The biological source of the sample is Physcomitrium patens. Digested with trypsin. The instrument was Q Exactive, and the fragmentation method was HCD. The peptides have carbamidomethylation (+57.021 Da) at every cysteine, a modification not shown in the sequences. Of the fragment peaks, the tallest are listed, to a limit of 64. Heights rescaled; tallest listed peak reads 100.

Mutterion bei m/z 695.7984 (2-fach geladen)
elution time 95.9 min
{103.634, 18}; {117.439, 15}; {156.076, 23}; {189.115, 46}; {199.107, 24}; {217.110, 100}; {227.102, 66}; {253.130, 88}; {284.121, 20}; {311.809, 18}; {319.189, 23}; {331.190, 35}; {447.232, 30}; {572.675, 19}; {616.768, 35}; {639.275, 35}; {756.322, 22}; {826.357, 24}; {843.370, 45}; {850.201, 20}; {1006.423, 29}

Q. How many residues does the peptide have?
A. Number of residues: 12.

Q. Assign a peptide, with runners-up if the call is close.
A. TGPEYSELCTPH
Match probability: 99%

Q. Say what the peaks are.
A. 156.08 y1 | 253.13 y2 | 756.32 y6 | 843.37 y7 | 1006.42 y8 | 616.77 y10^2 | 284.12 int GPE